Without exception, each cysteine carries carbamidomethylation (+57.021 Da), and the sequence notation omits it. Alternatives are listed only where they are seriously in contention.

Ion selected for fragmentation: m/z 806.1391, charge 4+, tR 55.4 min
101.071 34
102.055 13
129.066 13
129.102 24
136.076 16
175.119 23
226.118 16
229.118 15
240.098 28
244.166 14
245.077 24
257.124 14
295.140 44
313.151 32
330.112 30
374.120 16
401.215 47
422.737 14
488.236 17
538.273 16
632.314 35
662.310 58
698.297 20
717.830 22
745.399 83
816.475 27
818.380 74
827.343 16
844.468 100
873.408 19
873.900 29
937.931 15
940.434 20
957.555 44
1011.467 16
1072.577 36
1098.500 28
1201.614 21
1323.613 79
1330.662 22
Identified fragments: 175.119 [y1 +R], 401.215 [y3 +PE], 538.273 [y4 +H], 698.297 [y5 +C], 827.343 [y6 +E], 940.434 [y7 +L], 1011.467 [y8 +A], 1098.500 [y9 +S], 1323.613 [y11 +PQ], 662.310 [y11²⁺], 818.380 [y14²⁺ +PSQ], 632.314 [b6], 745.399 [b7 +L], 844.468 [b8 +V], 422.737 [b8²⁺], 957.555 [b9 +L], 1072.577 [b10 +D], 1201.614 [b11 +E], 1330.662 [b12 +E], 717.830 [y12-NH3²⁺], 873.408 [y15-H2O²⁺], 873.900 [y15-NH3²⁺], 937.931 [y16-NH3²⁺], 816.475 [a8], 226.118 [int. QP], 229.118 [int. LD], 245.077 [int. DE], 257.124 [int. QQ], 295.140 [int. QPS-H2O], 313.151 [int. QPS], 374.120 [int. DEE], 101.071 [Q immonium], 102.055 [E immonium], 136.076 [Y immonium]
Rank 1: RGPTGYLVLDEEQQPSQPQSALECHPER
Confidence: secure
Mods: only the fixed ones
Precursor mass error: +2.0 ppm
Intensity explained: 90%
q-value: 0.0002
Protein match: Androgen receptor (AR, P10275)
Location: 102-129
Species: Homo sapiens
Neutral mass: 3220.527 Da
Residues whose order the peaks leave open: R1-Y6, P15-Q17, P18-Q19, P26-E27

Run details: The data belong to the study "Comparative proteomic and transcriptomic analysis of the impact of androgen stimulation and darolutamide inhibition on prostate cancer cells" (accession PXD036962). The sample derives from Homo sapiens. Sample details: strain: VCaP; material: prostate cancer cell line. Enzyme used for proteolysis: trypsin. Mass spectrometer: Q Exactive Plus. Fragmentation method: HCD.